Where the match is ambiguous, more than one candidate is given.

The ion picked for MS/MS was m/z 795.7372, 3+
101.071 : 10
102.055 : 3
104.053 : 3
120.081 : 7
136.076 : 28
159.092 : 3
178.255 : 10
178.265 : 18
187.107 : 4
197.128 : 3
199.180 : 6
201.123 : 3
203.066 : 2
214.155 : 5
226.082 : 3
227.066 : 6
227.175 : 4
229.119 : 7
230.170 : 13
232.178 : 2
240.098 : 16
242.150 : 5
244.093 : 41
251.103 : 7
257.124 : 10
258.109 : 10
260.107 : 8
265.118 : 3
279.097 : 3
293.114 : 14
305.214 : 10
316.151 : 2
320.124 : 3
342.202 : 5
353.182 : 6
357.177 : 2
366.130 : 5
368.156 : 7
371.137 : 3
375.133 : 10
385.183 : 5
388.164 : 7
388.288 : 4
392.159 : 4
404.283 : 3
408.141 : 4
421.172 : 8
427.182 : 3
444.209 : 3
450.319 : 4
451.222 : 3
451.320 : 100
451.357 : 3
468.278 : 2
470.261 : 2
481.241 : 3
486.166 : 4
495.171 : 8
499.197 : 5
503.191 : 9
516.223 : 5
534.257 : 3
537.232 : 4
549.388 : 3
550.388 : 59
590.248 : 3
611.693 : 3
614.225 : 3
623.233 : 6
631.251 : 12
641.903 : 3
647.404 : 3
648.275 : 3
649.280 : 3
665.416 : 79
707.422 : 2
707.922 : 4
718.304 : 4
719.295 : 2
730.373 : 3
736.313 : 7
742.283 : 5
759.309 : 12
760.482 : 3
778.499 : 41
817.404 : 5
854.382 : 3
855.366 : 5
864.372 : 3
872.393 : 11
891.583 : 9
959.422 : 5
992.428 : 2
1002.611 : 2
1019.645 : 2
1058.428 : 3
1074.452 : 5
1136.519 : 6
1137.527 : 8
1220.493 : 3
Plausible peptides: {"DQMQQQLSDYEQLLDVK[TMTpro]": "very high, 99%"}
Formula: C96[13C]7H166N24[15N]2O36S
Mass error: +1.8 ppm
Share of listed intensity explained: 77%
Bond coverage: 14 of 16
Observed mass: 2384.190 Da
Order not shown by the fragments: D1-Q2, Y10-E11
Assignments:
y1	451.320
y2	550.388
y3	665.416
y4	778.499
y5	891.583
y6	1019.645
b2	244.093
b3	375.133
b4	503.191
b5	631.251
b6	759.309
b7	872.393
b8	959.422
b9	1074.452
y3-H2O	647.404
y4-H2O	760.482
y6-NH3	1002.611
b2-H2O	226.082
b2-NH3	227.066
b4-NH3	486.166
b5-NH3	614.225
b6-NH3	742.283
b7-H2O	854.382
b7-NH3	855.366
b10-NH3	1220.493
internal-LL-CO	199.180
internal-LS	201.123
internal-SD	203.066
internal-QL-CO	214.155
internal-LL	227.175
internal-LD	229.119
internal-EQ-H2O	240.098
internal-QL	242.150
internal-DY-CO	251.103
internal-QQ	257.124
internal-EQ	258.109
internal-QM	260.107
internal-YE-CO	265.118
internal-DY	279.097
internal-YE	293.114
internal-LSD	316.151
internal-LLD	342.202
internal-SDY	366.130
internal-QQQ	385.183
internal-QMQ	388.164
internal-DYE	408.141
internal-YEQ	421.172
internal-QLSD	444.209
internal-QLLD	470.261
internal-SDYE	495.171
internal-QMQQ	516.223
internal-YEQL	534.257
immonium Q	101.071
immonium E	102.055
immonium M	104.053
immonium Y	136.076
intact tag	305.214

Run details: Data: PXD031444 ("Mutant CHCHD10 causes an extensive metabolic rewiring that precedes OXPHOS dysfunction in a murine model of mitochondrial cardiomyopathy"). The sample was sourced from Mus musculus. Experimental condition: material: heart. Proteolysis was carried out with trypsin. Fragmentation was carried out by HCD, with Orbitrap Fusion Lumos as the instrument.